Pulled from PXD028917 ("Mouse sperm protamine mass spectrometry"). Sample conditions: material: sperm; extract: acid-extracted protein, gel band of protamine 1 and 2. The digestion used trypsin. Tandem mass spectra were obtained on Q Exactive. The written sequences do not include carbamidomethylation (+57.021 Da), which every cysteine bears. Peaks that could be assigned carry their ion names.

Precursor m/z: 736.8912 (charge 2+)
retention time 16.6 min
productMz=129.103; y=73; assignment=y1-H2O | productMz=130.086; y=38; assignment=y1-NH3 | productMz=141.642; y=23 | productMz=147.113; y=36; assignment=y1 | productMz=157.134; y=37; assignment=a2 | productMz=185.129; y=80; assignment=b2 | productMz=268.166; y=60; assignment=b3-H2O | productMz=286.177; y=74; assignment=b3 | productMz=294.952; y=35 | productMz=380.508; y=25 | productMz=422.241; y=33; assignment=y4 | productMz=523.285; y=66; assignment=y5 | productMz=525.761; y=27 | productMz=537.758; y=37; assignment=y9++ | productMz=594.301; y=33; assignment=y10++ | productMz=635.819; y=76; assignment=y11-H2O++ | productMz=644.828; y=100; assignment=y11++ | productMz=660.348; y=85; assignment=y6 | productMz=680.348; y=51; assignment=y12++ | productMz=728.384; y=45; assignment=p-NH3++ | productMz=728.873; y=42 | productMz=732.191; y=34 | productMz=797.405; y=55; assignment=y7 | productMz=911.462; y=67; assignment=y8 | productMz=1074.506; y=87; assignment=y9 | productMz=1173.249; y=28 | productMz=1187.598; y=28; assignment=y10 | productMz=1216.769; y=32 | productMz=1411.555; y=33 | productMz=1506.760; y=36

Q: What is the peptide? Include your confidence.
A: LATLYNHHTGAFK, 99%

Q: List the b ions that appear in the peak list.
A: b2 and b3.

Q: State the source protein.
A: Cilia- and flagella-associated protein 276 (Cfap276, Q9DAD0), residues 75 to 87.

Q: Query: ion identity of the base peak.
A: The ion at m/z 644.828 is y11++, corresponding to the last 11 residues (TLYNHHTGAFK), charge 2+.

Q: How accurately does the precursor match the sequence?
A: theoretical_mz=736.8859; error=+7.2 ppm.